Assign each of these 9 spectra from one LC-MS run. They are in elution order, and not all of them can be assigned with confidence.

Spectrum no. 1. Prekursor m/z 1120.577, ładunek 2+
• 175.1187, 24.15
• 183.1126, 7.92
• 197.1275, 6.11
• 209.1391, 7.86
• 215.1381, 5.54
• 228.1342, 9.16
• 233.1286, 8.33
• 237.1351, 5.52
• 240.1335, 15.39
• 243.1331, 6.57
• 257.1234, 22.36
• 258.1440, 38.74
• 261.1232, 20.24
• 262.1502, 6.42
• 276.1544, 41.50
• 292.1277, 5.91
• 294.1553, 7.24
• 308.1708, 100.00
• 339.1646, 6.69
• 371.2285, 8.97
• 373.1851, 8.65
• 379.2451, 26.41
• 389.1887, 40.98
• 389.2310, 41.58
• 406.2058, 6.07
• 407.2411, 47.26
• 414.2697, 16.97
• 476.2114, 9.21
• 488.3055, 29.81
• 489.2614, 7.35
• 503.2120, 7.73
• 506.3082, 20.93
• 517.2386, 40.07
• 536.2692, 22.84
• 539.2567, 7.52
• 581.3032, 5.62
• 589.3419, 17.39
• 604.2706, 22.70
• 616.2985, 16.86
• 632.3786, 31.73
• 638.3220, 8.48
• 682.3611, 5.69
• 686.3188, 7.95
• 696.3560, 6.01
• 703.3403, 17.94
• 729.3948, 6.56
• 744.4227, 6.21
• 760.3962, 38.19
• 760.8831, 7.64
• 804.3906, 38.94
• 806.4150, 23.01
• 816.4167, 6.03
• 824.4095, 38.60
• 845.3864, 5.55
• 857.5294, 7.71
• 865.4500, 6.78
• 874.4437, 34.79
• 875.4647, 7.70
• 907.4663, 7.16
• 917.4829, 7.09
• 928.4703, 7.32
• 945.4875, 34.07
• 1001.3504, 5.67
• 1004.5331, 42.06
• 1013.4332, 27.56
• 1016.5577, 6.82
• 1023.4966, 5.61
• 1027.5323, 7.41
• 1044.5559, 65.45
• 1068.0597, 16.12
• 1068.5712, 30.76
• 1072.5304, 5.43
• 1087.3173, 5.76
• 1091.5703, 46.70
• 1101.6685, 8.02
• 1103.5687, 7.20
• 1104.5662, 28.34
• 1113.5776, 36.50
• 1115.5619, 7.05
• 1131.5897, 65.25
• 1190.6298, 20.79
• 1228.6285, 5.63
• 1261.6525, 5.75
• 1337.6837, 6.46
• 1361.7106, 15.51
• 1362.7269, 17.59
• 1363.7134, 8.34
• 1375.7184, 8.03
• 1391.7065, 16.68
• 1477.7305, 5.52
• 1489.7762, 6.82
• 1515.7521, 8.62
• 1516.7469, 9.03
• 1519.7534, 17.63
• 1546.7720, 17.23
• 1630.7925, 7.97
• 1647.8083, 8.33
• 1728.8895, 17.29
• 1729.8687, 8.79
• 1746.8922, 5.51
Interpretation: no confident match

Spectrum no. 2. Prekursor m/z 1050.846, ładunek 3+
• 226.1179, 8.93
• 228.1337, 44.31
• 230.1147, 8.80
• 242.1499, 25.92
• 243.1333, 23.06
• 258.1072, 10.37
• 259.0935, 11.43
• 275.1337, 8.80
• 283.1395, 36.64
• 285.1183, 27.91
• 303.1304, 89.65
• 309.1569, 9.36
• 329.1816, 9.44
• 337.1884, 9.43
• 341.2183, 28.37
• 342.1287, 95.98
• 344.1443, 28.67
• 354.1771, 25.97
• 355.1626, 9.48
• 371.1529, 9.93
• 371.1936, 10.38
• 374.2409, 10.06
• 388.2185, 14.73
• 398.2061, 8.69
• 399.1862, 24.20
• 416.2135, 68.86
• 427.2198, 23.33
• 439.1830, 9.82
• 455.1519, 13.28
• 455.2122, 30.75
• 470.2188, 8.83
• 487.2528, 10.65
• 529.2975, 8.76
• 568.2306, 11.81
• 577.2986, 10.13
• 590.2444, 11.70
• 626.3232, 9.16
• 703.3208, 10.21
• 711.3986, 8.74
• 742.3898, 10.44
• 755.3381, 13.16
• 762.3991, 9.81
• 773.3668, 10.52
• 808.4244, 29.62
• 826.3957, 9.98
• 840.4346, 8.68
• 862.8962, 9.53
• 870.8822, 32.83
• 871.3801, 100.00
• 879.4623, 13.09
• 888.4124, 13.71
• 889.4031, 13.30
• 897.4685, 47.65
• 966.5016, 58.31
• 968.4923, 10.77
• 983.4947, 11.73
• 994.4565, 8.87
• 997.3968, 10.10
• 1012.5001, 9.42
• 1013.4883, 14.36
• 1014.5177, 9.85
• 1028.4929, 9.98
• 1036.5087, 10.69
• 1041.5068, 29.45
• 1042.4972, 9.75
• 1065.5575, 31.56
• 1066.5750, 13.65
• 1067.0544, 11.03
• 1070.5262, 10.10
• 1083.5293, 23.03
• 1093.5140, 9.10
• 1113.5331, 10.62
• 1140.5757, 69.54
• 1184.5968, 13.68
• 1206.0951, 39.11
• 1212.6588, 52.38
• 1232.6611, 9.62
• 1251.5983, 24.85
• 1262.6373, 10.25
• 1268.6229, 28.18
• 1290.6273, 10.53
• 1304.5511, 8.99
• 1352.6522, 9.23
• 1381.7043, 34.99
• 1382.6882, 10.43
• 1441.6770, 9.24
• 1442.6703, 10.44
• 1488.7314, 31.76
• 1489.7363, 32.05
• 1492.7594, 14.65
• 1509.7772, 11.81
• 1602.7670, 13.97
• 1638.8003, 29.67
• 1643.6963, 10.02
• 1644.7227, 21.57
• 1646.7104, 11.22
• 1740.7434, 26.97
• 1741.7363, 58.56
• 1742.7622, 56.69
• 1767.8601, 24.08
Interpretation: DDIYTLQINPDSAVNPEHLSYFHFVGR at M+3 [80%]
Annotation: b3 = 344.1443 | b5-H2O = 590.2444 | b6-H2O = 703.3208 | y6 = 762.3991 | y8 = 1012.5001 | y18^2 = 1036.5087 | y19^2 = 1093.5140 | y10 = 1262.6373 | y12 = 1488.7314 | y12 isotope = 1489.7363 | y13 = 1602.7670

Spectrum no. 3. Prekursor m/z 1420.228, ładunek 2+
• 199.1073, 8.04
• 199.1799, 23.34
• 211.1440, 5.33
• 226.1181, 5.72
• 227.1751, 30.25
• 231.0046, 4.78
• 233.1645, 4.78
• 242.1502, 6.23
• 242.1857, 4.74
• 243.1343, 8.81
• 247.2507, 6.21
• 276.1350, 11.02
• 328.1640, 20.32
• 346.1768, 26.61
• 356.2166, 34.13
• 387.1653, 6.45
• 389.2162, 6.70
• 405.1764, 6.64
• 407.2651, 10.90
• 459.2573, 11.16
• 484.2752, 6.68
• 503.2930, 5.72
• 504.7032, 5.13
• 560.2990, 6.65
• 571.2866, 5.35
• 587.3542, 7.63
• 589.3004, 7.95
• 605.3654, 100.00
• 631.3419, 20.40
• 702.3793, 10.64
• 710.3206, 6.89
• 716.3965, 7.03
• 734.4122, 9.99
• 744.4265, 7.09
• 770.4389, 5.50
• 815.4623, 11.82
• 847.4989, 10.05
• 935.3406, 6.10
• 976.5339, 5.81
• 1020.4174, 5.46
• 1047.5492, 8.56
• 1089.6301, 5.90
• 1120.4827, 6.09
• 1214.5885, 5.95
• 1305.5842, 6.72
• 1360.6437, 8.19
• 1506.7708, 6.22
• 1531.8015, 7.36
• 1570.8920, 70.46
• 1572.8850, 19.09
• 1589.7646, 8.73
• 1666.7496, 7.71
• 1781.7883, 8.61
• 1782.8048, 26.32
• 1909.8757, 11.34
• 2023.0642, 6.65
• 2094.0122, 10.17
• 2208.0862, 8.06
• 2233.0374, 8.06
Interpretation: LLEFQLALKDC[+57.0215]EEC[+57.0215]IQLEPTFIK at M+2 [90%]; LLEFQLALKDC[+57.0215]EEC[+57.0215]IQ[+0.9840]LEPTFIK at M+1 [10%]
Annotation (top candidate): int. PT = 199.1073 | a2 = 199.1799 | b2 = 227.1751 | int. QL = 242.1502 | y2-H2O = 242.1857 | int. LE = 243.1343 | int. FQ = 276.1350 | int. PTF-H2O = 328.1640 | int. PTF = 346.1768 | b3 = 356.2166 | int. EFQ-H2O = 387.1653 | int. FQL = 389.2162 | int. EFQ = 405.1764 | y3 = 407.2651 | int. PTFI = 459.2573 | int. IQLE = 484.2752 | b4 = 503.2930 | y5-H2O = 587.3542 | y5 = 605.3654 | b5 = 631.3419 | y6-H2O = 716.3965 | y6 = 734.4122 | b6 = 744.4265 | b7 = 815.4623 | y7 = 847.4989 | y12 = 1506.7708 | b13 = 1589.7646 | y13 = 1666.7496 | y14 = 1781.7883 | y14 isotope = 1782.8048 | y15 = 1909.8757 | y17 = 2094.0122

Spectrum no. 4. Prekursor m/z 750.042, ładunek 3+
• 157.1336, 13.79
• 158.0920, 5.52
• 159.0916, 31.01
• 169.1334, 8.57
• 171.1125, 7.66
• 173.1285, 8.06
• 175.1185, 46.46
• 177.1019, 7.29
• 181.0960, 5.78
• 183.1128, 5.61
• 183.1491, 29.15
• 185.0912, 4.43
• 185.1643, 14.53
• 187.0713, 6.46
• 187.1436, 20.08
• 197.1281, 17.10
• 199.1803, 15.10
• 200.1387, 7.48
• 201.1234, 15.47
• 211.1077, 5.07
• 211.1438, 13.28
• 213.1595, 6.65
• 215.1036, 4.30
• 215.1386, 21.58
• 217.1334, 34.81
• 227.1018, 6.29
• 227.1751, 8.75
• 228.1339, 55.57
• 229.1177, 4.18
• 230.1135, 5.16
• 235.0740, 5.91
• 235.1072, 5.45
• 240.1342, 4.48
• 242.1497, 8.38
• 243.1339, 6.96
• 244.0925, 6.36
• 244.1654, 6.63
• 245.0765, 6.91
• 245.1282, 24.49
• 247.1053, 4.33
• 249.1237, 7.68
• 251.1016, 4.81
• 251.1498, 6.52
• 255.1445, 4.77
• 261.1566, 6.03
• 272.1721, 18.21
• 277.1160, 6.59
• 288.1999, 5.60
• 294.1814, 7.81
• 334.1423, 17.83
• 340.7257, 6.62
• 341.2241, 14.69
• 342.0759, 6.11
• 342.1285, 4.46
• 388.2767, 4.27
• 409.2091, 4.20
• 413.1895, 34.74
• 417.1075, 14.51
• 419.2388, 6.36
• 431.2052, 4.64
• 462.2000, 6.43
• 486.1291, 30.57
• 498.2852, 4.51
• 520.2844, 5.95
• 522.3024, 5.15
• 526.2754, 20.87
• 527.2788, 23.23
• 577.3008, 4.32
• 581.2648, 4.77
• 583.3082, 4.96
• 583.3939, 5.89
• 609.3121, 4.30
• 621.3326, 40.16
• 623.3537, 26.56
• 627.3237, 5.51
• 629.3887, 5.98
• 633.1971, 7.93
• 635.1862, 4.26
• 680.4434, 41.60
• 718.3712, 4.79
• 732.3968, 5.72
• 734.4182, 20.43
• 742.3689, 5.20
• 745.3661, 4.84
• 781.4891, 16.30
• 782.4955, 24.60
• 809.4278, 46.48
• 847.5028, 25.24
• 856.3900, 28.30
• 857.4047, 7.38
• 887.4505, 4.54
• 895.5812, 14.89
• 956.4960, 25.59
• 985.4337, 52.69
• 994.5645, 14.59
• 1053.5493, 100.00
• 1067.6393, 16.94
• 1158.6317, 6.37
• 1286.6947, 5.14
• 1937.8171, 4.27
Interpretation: [+57.0215]-AFHITNDEPIPFWTFLSR [60%]; AFH[+57.0215]ITNDEPIPFWTFLSR [10%]
Annotation (top candidate): y1-NH3 = 158.0920 | W immonium = 159.0916 | y1 = 175.1185 | int. DEP = 342.1285 | b3 = 413.1895 | int. PFW = 431.2052 | y4 = 522.3024 | b4 = 526.2754 | y8^2 = 527.2788 | b5-H2O = 609.3121 | y5 = 623.3537 | b5 = 627.3237 | y6 = 809.4278 | b7 = 856.3900 | y7 = 956.4960 | b8 = 985.4337 | y8 = 1053.5493

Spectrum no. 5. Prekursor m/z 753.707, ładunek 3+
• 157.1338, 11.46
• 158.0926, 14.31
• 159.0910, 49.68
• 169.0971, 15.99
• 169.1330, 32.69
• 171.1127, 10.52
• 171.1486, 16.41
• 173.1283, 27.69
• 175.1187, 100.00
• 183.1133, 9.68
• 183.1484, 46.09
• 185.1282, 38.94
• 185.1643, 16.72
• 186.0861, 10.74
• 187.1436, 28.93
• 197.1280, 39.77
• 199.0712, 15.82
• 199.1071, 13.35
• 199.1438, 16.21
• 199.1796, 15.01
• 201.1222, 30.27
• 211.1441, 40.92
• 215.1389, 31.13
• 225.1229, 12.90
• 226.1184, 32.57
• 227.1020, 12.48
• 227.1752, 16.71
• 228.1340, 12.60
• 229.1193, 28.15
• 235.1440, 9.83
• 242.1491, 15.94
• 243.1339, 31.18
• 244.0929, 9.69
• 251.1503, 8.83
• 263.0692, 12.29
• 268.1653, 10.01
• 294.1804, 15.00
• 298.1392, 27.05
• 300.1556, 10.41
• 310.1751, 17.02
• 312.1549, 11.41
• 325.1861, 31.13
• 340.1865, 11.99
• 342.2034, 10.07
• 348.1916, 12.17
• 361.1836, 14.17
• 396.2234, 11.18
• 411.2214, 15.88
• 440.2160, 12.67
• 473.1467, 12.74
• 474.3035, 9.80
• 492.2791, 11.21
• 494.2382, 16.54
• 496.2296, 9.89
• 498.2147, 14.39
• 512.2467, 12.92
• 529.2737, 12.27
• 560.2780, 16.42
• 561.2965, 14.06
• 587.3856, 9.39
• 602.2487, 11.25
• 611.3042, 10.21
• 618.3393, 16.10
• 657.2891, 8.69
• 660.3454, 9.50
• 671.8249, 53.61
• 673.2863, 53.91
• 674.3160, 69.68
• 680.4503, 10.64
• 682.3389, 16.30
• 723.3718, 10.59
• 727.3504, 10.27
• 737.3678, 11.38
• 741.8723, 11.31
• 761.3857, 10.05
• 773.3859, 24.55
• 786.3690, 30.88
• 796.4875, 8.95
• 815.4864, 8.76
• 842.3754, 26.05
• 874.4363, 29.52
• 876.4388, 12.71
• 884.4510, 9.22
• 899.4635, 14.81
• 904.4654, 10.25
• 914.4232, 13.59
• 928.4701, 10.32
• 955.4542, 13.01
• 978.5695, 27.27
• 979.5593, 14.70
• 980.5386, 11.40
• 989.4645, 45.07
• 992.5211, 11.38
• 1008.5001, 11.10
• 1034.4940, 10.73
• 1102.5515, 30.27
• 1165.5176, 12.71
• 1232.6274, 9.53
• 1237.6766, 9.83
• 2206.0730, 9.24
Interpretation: M[+15.9949]DPLEAIQLELDTVNAQADR at M+1 [99%]
Annotation: y1-NH3 = 158.0926 | y1 = 175.1187 | b2-CH4SO = 199.0712 | b2 = 263.0692 | int. PLE = 340.1865 | y3 = 361.1836 | int. PLEA = 411.2214 | y5 = 560.2780 | b5 = 602.2487 | y6-NH3 = 657.2891 | b6 = 673.2863 | y6 = 674.3160 | y7 = 773.3859 | b7 = 786.3690 | y8 = 874.4363 | y16-H2O^2 = 884.4510 | b8 = 914.4232 | y9 = 989.4645 | y10 = 1102.5515

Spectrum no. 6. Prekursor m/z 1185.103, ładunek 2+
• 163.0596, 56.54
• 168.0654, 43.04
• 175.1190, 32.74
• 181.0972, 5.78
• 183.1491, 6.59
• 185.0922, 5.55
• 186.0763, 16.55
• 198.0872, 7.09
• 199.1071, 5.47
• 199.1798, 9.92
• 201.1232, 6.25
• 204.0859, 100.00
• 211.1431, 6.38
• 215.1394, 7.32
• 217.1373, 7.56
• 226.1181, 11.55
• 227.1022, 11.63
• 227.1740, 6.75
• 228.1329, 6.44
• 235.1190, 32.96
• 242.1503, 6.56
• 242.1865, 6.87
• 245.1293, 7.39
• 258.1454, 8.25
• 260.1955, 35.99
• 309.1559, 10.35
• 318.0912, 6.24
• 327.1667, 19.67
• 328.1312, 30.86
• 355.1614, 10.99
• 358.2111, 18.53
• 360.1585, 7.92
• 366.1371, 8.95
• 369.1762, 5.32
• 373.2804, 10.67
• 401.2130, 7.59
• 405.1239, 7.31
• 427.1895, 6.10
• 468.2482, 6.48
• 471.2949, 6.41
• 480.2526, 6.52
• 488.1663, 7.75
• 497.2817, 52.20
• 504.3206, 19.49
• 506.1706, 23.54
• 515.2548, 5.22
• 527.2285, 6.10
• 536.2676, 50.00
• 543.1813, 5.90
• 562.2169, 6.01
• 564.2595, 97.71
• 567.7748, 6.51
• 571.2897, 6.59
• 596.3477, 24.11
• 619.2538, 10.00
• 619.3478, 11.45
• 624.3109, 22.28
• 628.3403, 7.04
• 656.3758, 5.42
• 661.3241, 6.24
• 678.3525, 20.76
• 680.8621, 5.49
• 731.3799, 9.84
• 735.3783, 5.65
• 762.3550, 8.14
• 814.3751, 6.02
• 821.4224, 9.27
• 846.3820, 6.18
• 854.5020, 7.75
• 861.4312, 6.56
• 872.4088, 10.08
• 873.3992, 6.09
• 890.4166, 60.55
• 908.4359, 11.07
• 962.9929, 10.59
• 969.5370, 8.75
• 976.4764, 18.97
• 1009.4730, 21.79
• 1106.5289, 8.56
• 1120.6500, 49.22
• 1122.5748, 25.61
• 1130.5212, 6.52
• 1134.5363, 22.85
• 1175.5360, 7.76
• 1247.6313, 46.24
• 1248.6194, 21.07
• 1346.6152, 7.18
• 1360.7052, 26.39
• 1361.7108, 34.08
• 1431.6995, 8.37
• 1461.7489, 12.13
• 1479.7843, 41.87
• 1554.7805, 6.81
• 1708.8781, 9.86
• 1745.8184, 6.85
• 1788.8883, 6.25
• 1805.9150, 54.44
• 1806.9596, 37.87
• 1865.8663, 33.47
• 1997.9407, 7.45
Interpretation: C[+39.9949]IAVHPTQPFILTSSDDMLIK [70%]
Annotation: y2-H2O = 242.1865 | y2 = 260.1955 | int. PTQ-H2O = 309.1559 | int. SDD = 318.0912 | int. PTQ = 327.1667 | b3 = 328.1312 | int. PFI = 358.2111 | int. DML = 360.1585 | y3 = 373.2804 | int. SSDD = 405.1239 | int. PFIL = 471.2949 | y4 = 504.3206 | a5 = 536.2676 | b5 = 564.2595 | b10^2 = 567.7748 | int. PTQPF = 571.2897 | y5 = 619.3478 | b11^2 = 624.3109 | b12^2 = 680.8621 | b13^2 = 731.3799 | b7 = 762.3550 | b8-H2O = 872.4088 | b8-NH3 = 873.3992 | b8 = 890.4166 | y8 = 908.4359 | y17-H2O^2 = 962.9929 | y9 = 1009.4730 | y10 = 1122.5748 | b10 = 1134.5363 | b11 = 1247.6313 | b12 = 1360.7052 | b12 isotope = 1361.7108 | b13 = 1461.7489 | y13 = 1479.7843 | y15 = 1708.8781 | y16-NH3 = 1788.8883 | y16 = 1805.9150 | b17 = 1865.8663

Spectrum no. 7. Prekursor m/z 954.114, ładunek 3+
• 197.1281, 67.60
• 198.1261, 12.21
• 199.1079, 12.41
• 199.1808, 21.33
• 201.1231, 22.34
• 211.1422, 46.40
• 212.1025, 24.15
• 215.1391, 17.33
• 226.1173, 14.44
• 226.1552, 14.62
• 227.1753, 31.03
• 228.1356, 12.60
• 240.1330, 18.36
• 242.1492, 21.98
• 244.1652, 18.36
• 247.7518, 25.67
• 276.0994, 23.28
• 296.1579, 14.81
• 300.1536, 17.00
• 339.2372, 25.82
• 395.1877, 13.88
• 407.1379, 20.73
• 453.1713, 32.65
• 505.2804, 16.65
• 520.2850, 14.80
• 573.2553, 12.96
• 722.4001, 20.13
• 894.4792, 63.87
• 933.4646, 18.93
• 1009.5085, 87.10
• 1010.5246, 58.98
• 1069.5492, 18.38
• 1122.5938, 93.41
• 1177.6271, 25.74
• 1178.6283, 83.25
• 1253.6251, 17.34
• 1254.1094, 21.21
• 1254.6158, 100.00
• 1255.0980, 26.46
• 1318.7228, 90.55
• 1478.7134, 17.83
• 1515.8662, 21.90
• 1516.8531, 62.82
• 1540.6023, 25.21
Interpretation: M[+15.9949]QMFQLHGDEFC[+57.0215]PVLDATFVMVAR at M+2 [80%]; MQM[+15.9949]FQLHGDEFC[+57.0215]PVLDATFVMVAR at M+2 [5%]
Annotation (top candidate): b2-CH4SO = 212.1025 | b2 = 276.0994 | int. LDA = 300.1536 | b3 = 407.1379 | y6 = 722.4001 | y8 = 894.4792 | y9 = 1009.5085 | y10 = 1122.5938 | y12 = 1318.7228 | b12 = 1540.6023

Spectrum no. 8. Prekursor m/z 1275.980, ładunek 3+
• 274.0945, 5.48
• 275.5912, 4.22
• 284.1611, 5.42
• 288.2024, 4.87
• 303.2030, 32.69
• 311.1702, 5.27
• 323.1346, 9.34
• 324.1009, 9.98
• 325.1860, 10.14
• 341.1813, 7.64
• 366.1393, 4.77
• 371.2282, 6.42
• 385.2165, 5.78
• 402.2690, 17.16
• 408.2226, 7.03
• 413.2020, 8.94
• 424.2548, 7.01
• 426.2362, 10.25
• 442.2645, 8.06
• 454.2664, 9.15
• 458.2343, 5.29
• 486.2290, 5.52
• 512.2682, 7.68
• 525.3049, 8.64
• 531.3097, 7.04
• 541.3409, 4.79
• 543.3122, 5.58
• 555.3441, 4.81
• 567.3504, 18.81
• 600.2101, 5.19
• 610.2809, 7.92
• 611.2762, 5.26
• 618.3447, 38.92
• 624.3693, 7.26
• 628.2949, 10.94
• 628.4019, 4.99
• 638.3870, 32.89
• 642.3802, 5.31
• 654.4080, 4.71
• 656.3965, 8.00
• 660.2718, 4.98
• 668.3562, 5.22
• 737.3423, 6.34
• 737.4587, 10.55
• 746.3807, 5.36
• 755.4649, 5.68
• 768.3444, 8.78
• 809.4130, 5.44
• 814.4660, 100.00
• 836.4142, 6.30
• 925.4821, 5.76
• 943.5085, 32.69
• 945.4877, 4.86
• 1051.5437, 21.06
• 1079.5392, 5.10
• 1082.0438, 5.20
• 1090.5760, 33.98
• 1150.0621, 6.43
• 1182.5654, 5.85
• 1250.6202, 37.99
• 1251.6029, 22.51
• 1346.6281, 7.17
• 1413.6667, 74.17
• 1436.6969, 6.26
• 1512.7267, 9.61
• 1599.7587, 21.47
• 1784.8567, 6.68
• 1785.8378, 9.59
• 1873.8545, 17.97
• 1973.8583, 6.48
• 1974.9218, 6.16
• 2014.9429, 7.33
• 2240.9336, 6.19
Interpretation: TLSGLLAVGGIDTSIEPNLTSDASVYC[+57.0215]FEPVSEVGVK at M+1 [85%]
Annotation: b3-H2O = 284.1611 | y3 = 303.2030 | int. YC[+57.0215] = 324.1009 | int. PNL = 325.1860 | b4-H2O = 341.1813 | int. LSGL = 371.2282 | y4 = 402.2690 | int. EPVS = 413.2020 | int. PNLT = 426.2362 | b5-H2O = 454.2664 | int. PVSEV = 512.2682 | y5 = 531.3097 | b6-H2O = 567.3504 | int. YC[+57.0215]FE = 600.2101 | y6 = 618.3447 | int. PNLTSD = 628.2949 | a7 = 628.4019 | b7-H2O = 638.3870 | b7 = 656.3965 | b8-H2O = 737.4587 | b8 = 755.4649 | y8 = 814.4660 | y9 = 943.5085 | y10 = 1090.5760 | y11 = 1250.6202 | y12 = 1413.6667 | y13 = 1512.7267 | y14 = 1599.7587 | y16 = 1785.8378

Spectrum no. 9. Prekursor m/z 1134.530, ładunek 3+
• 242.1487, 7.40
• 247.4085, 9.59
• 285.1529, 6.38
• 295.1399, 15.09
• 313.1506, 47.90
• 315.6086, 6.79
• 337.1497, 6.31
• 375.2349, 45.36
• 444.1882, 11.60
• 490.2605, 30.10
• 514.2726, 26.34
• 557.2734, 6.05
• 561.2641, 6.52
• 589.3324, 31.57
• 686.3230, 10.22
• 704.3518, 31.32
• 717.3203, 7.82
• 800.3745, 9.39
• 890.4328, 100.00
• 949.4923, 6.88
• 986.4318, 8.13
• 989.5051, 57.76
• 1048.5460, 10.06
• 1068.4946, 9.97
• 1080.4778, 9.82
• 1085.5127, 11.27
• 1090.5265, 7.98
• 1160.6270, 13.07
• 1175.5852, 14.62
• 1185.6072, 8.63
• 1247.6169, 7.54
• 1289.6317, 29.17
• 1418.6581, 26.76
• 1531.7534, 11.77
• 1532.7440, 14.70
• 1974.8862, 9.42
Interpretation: FSGTNVETDFVEVPSQMLENWVWDVDSLR at M+2 [65%]; FSGTNVETDFVEVPSQ[+0.9840]MLENWVWDVDSLR at M+1 [15%]; FSGTN[+0.9840]VETDFVEVPSQMLENWVWDVDSLR at M+1 [10%]
Annotation (top candidate): int. PSQ-H2O = 295.1399 | int. PSQ = 313.1506 | y3 = 375.2349 | int. PSQM = 444.1882 | y4 = 490.2605 | int. PSQML = 557.2734 | y5 = 589.3324 | y6 = 704.3518 | b7-H2O = 717.3203 | y7 = 890.4328 | y8 = 989.5051 | b10-H2O = 1080.4778 | y9 = 1175.5852 | y10 = 1289.6317 | y11 = 1418.6581 | y12 = 1531.7534 | y12 isotope = 1532.7440

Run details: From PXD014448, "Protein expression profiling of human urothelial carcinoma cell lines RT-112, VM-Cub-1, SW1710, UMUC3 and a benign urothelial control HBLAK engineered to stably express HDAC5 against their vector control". Species of origin: Homo sapiens. The study examines how stable lentiviral overexpression of HDAC5 changes the proteome of four urothelial carcinoma cell lines (RT112, VM-Cub-1, SW1710, UM-UC-3), each compared with its vector-only control. A benign immortalized urothelial cell line (HBLAK) with vector only was included as a non-cancerous reference. The sample: strain: VM-CUB-1; material: cultured cells; genotype: HDAC5 overexpression (lentiviral); health: urothelial carcinoma; medium: DMEM GlutaMAX with 10% fetal calf serum. Enzyme used for proteolysis: trypsin. Mass spectrometer Q Exactive, fragmentation HCD.